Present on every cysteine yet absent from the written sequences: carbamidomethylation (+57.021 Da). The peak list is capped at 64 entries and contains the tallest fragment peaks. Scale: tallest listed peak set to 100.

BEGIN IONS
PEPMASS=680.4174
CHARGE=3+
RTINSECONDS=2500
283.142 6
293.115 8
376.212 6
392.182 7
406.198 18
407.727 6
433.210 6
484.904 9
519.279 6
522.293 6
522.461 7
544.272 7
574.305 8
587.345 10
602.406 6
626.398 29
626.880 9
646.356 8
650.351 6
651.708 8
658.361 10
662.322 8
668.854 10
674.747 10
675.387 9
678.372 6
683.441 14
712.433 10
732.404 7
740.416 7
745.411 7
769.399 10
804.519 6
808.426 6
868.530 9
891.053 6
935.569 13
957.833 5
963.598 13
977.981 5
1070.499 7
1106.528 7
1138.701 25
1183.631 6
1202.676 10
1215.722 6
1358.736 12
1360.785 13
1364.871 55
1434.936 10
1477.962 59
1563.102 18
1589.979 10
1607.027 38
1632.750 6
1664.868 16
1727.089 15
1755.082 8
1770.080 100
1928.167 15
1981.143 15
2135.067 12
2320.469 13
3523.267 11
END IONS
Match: LGVYELLLK[Carbamyl]VRPQQLVK
Confidence: 90%
Calculated monoisotopic mass: 2038.2303 Da; Bonds covered: 9 of 16; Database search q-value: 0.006; Organism: Homo sapiens; Stretches of unproven order: G2-V3, K9-V10, P12-K17
Marked peaks:
712.433	y6
868.530	y7
1138.701	y9
626.398	y10 2+
1364.871	y11
1477.962	y12
1607.027	y13
1770.080	y14
963.598	y16 2+
1589.979	y13-NH3
544.272	b5-H2O
674.747	precursor-NH3 3+
293.115	internal-YE
392.182	internal-VYE
406.198	internal-YEL
519.279	internal-YELL

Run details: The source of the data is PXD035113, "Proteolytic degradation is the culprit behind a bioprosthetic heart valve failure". The sample originates from Homo sapiens. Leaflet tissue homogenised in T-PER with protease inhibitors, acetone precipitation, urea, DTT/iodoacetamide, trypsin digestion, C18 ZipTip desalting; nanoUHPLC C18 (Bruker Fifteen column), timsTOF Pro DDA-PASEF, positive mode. Proteolytic enzyme: trypsin.